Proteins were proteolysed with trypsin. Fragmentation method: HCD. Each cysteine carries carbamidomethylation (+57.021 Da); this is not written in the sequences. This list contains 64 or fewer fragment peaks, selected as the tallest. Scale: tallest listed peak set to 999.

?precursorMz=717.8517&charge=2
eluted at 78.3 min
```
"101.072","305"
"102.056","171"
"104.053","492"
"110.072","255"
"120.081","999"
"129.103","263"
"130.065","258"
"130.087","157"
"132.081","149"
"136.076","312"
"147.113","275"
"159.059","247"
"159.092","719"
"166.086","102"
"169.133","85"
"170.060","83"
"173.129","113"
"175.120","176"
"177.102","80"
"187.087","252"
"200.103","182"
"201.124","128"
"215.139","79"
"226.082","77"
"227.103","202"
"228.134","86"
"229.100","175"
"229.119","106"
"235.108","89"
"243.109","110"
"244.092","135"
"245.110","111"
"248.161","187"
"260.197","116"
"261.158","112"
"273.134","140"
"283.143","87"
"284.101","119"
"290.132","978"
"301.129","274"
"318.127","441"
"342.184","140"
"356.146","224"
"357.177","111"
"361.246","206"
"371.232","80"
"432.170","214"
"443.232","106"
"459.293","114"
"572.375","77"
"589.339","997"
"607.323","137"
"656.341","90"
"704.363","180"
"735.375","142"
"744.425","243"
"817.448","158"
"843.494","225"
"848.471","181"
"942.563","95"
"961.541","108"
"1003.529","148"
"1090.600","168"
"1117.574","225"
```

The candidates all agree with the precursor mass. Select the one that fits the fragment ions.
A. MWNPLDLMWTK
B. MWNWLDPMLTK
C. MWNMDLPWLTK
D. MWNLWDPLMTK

The peptide is MWNWLDPMLTK (B).

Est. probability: 99%
Assignments: y(5) at 589.339, a(2) at 290.132, imm(W) at 159.092, imm(M) at 104.053, b(2) at 318.127, y(1) at 147.113, y(1)-H2O at 129.103, y(9) at 1117.574, b(3) at 432.170, y(3) at 361.246, y(2) at 248.161, y(6) at 704.363, y(7) at 817.448, y(1)-NH3 at 130.087, y(8) at 1003.529, PML internal at 342.184, PMLT internal at 443.232